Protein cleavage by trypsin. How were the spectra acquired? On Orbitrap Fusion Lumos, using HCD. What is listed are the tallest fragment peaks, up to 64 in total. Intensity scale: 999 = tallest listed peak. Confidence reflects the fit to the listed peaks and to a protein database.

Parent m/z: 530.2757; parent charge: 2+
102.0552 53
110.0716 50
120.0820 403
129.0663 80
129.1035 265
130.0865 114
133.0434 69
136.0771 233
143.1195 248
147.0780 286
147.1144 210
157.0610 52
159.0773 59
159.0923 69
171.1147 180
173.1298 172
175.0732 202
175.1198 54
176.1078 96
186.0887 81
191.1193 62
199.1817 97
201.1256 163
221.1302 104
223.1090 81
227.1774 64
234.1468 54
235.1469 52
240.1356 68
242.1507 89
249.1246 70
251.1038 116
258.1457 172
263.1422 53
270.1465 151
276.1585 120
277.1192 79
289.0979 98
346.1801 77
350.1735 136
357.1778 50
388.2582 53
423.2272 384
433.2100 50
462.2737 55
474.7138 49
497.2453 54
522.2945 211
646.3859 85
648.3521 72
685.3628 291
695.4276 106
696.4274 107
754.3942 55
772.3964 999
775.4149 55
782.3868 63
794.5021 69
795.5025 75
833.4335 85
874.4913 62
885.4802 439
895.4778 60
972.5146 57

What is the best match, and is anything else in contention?
SSLSYVFEK [0.99]

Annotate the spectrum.
- y(1), 147.1144
- y(2), 276.1585
- y(3), 423.2272
- y(4), 522.2945
- y(5), 685.3628
- y(6), 772.3964
- y(7), 885.4802
- y(8), 972.5146
- b(2), 175.0732
- y(1)-H2O, 129.1035
- y(1)-NH3, 130.0865
- y(2)-H2O, 258.1457
- b(2)-H2O, 157.0610
- b(3)-H2O, 270.1465
- b(4)-H2O, 357.1778
- a(2), 147.0780
- int. SL-CO, 173.1298
- int. SL, 201.1256
- int. SY-CO, 223.1090
- int. YV-CO, 235.1469
- int. FE-CO, 249.1246
- int. SY, 251.1038
- int. YV, 263.1422
- int. FE, 277.1192
- int. SYV, 350.1735
- int. SYVF, 497.2453
- imm E, 102.0552
- imm F, 120.0820
- imm Y, 136.0771

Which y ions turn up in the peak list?
y1, y2, y3, y4, y5, y6, y7 and y8.

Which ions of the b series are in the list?
b2.